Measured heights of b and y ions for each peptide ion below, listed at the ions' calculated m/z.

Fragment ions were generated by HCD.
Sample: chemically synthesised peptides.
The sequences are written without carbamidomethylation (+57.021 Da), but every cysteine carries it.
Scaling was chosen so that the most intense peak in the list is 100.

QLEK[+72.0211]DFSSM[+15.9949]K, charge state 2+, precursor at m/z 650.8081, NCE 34
147.113;60.3[y1]  242.150;34.0[b2]  294.148;41.0[y2]  371.193;22.6[b3]
381.180;52.0[y3]  465.715;16.5[y7++]  468.212;62.5[y4]  571.309;12.2[b4]
615.281;62.9[y5]  730.308;100.0[y6]  930.424;45.3[y7]  1059.466;47.4[y8]
1172.550;12.0[y9]

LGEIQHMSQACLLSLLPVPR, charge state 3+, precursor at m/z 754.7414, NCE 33
171.113;5.1[b2]  175.119;6.0[y1]  186.124;0.7[y3++]  234.650;1.8[y4++]
272.172;18.3[y2]  291.192;1.1[y5++]  300.155;8.0[b3]  371.240;1.6[y3]
413.239;2.4[b4]  468.293;100.0[y4]  512.748;6.5[b9++]  541.298;1.5[b5]
548.266;8.0[b10++]  581.377;41.6[y5]  628.282;7.4[b11++]  678.357;6.4[b6]
684.824;2.8[b12++]  694.461;27.6[y6]  781.493;77.7[y7]  809.397;9.3[b7]
894.577;37.3[y8]  896.429;6.9[b8]  1007.661;12.1[y9]  1024.488;8.6[b9]
1095.525;25.9[b10]  1167.692;4.3[y10]  1238.729;1.4[y11]  1255.556;12.1[b11]
1368.640;5.5[b12]

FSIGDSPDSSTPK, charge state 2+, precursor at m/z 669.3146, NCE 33
147.113;6.5[y1]  235.108;28.0[b2]  244.166;20.0[y2]  345.213;8.2[y3]
348.192;1.0[b3]  366.182;5.0[y7++]  405.213;1.9[b4]  409.698;1.9[y8++]
432.245;3.2[y4]  519.277;11.3[y5]  520.240;1.2[b5]  552.264;2.8[y11++]
595.780;7.5[y12++]  607.272;0.9[b6]  634.304;3.2[y6]  731.357;33.3[y7]
818.389;33.6[y8]  933.416;22.0[y9]  990.437;100.0[y10]  1094.464;2.1[b11]
1103.521;23.9[y11]  1190.554;16.9[y12]

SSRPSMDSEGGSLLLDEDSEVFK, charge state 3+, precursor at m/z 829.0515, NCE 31
147.113;82.9[y1]  175.071;2.4[b2]  197.128;26.9[y3++]  294.181;21.0[y2]
305.166;6.6[y5++]  331.172;6.7[b3]  393.250;7.0[y3]  489.203;6.4[b9++]
517.714;7.7[b10++]  522.292;15.8[y4]  541.256;19.2[y9++]  589.741;23.4[b12++]
609.324;39.0[y5]  646.298;56.2[b6]  654.340;31.2[y11++]  702.825;19.3[b14++]
724.351;8.0[y6]  759.367;63.2[b15++]  761.325;10.3[b7]  848.357;9.1[b8]
853.394;29.2[y7]  920.428;23.0[y17++]  968.421;94.8[y8]  977.399;1.3[b9]
1034.421;3.5[b10]  1081.505;82.0[y9]  1178.474;17.1[b12]  1194.589;3.5[y10]
1291.558;21.7[b13]  1307.673;100.0[y11]  1404.642;4.9[b14]  1508.748;3.8[y14]
1517.726;8.8[b15]

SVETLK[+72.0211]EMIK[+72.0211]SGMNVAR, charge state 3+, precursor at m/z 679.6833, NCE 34
175.119;11.9[y1]  187.108;19.6[b2]  246.156;7.3[y2]  316.150;5.4[b3]
345.224;5.0[y3]  365.703;0.7[b6++]  417.198;6.0[b4]  430.224;0.5[b7++]
459.267;13.8[y4]  467.742;4.6[y8++]  524.284;1.0[y9++]  530.282;3.2[b5]
589.805;0.8[y10++]  590.308;10.2[y5]  647.329;42.8[y6]  730.398;4.2[b6]
734.361;100.0[y7]  859.441;7.6[b7]  861.450;1.9[y14++]  934.477;60.0[y8]
990.481;4.0[b8]  1047.562;16.8[y9]  1103.565;1.6[b9]  1178.602;9.2[y10]
1307.645;9.4[y11]  1507.761;2.3[y12]

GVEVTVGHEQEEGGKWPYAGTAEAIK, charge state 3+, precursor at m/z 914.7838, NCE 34
147.113;18.3[y1]  157.097;30.6[b2]  260.197;6.8[y2]  286.140;36.5[b3]
331.234;8.4[y3]  385.208;7.8[b4]  689.383;15.1[y7]  760.420;14.7[y8]
861.908;19.1[b16++]  923.483;7.1[y9]  1020.536;100.0[y10]  1051.003;9.8[y19++]
1079.514;19.4[y20++]  1165.548;8.4[b11]  1206.615;19.5[y11]  1229.106;8.1[y23++]
1294.591;14.7[b12]

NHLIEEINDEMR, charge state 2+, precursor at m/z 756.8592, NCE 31
175.119;40.0[y1]  252.109;100.0[b2]  306.159;8.6[y2]  365.193;43.3[b3]
389.182;1.0[y6++]  435.202;11.3[y3]  478.277;19.0[b4]  604.283;13.6[b10++]
607.320;3.0[b5]  631.308;4.0[y10++]  664.272;11.6[y5]  699.838;13.2[y11++]
777.356;5.4[y6]  906.399;3.9[y7]  1035.441;18.2[y8]  1148.525;49.3[y9]
1207.559;2.0[b10]  1261.609;29.5[y10]  1338.599;0.8[b11]

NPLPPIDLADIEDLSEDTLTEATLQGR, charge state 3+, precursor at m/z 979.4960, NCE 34
175.119;30.7[y1]  212.103;25.6[b2]  232.140;39.1[y2]  325.187;43.5[b3]
360.199;29.0[y3]  473.283;17.9[y4]  574.331;39.6[y5]  645.368;55.9[y6]
747.404;11.2[b7]  774.410;47.1[y7]  860.488;14.2[b8]  875.458;100.0[y8]
931.525;10.3[b9]  988.542;37.6[y9]  1046.552;39.4[b10]  1089.590;25.9[y10]
1159.636;16.1[b11]  1204.617;30.3[y11]  1333.659;19.6[y12]  1403.705;31.6[b13]
1420.691;33.2[y13]  1516.789;9.3[b14]

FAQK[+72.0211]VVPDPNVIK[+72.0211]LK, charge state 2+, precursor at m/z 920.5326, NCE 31
147.113;13.0[y1]  219.113;16.7[b2]  260.197;6.5[y2]  347.171;35.9[b3]
460.313;28.1[y3]  479.256;0.9[b8++]  547.287;40.3[b4]  573.397;14.7[y4]
597.858;2.4[y10++]  634.338;1.5[b11++]  646.356;35.6[b5]  647.392;0.3[y11++]
672.465;3.1[y5]  745.424;14.9[b6]  786.508;0.2[y6]  883.561;63.4[y7]
957.504;0.3[b8]  998.588;5.4[y8]  1095.641;100.0[y9]  1168.600;0.3[b10]
1194.709;40.1[y10]  1293.778;13.1[y11]  1493.894;3.9[y12]

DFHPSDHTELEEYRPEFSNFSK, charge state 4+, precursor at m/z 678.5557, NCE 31
147.113;83.0[y1]  234.145;42.3[y2]  263.103;7.0[b2]  313.131;6.3[b8+++]
350.140;1.5[b6++]  356.146;0.7[b9+++]  365.182;2.1[y6++]  371.189;1.7[y9+++]
381.213;11.1[y3]  400.162;100.0[b3]  418.670;26.0[b7++]  469.194;20.0[b8++]
478.230;24.8[y8++]  495.256;3.6[y4]  533.715;29.1[b9++]  534.223;24.2[b13+++]
556.280;21.6[y9++]  582.288;10.3[y5]  584.246;6.5[b5]  586.257;5.0[b14+++]
592.281;1.5[y14+++]  637.812;42.7[y10++]  671.650;3.6[y16+++]  699.273;17.7[b6]
702.333;17.7[y11++]  709.992;8.4[y17+++]  719.299;10.4[b12++]  729.357;23.0[y6]
739.003;13.2[y18+++]  766.854;32.7[y12++]  771.354;84.0[y19+++]  777.670;1.7[b19+++]
800.831;6.3[b13++]  817.040;1.0[y20+++]  823.396;44.5[y13++]  836.332;16.0[b7]
858.399;1.7[y7]  887.918;26.3[y14++]  927.408;1.2[b15++]  937.380;1.2[b8]
938.442;29.2[y15++]  955.452;21.5[y8]  991.929;2.9[b16++]  1006.971;1.2[y16++]
1064.484;2.0[y17++]  1065.464;2.4[b17++]  1108.000;7.3[y18++]  1108.980;15.9[b18++]
1166.001;5.5[b19++]  1179.506;8.6[b10]

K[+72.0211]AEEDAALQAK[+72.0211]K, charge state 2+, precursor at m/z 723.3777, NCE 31
147.113;44.3[y1]  272.160;100.0[b2]  347.229;38.5[y2]  394.177;1.8[b7++]
401.203;63.6[b3]  401.245;1.1[y7++]  418.266;42.4[y3]  523.280;1.3[y9++]
530.246;11.3[b4]  546.325;33.3[y4]  550.267;0.7[b10++]  645.273;13.0[b5]
650.325;0.2[b11++]  659.409;23.0[y5]  716.310;7.7[b6]  730.446;26.1[y6]
787.347;12.2[b7]  801.483;28.9[y7]  900.431;6.1[b8]  916.510;44.1[y8]
1028.490;1.1[b9]  1045.552;38.4[y9]  1099.527;4.8[b10]  1174.595;76.9[y10]
1245.632;38.5[y11]  1299.643;0.8[b11]

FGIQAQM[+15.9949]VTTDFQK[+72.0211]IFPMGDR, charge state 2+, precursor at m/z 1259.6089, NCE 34
175.119;66.5[y1]  205.097;12.0[b2]  318.181;14.0[b3]  347.167;14.1[y3]
446.240;18.5[b4]  517.277;15.2[b5]  575.261;100.0[y5]  645.336;8.6[b6]
722.329;62.0[y6]  792.371;7.3[b7]  835.413;23.7[y7]  1035.529;15.5[y8]
1310.656;29.5[y10]  1425.683;25.5[y11]  1526.731;18.9[y12]  1627.778;37.7[y13]
1726.847;19.9[y14]

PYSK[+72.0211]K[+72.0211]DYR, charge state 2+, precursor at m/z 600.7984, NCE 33
175.119;19.3[y1]  261.123;13.8[b2]  327.166;0.9[y4++]  338.182;64.1[y2]
348.155;5.0[b3]  427.224;2.2[y5++]  453.209;5.0[y3]  470.740;3.7[y6++]
548.271;2.6[b4]  552.272;1.0[y7++]  653.325;15.0[y4]  748.388;1.5[b5]
853.441;15.9[y5]  863.415;9.7[b6]  940.473;100.0[y6]  1103.537;64.2[y7]

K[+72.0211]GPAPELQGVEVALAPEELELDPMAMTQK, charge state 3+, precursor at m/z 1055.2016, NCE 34
147.113;27.3[y1]  258.145;23.6[b2]  355.198;10.1[b3]  376.219;14.9[y3]
426.235;20.6[b4]  507.260;13.0[y4]  525.285;17.4[b10++]  589.806;19.3[b11++]
639.340;11.7[b12++]  765.414;16.1[b7]  806.390;100.0[y7]  816.386;18.0[y14++]
921.417;28.7[y8]  950.494;16.0[b9]  1034.501;25.5[y9]  1049.563;24.9[b10]
1163.543;20.2[y10]  1178.605;40.7[b11]  1179.607;29.2[b22++]  1277.674;23.3[b12]
1348.711;28.7[b13]  1532.832;16.1[b15]  1534.713;13.6[y13]  1631.766;29.1[y14]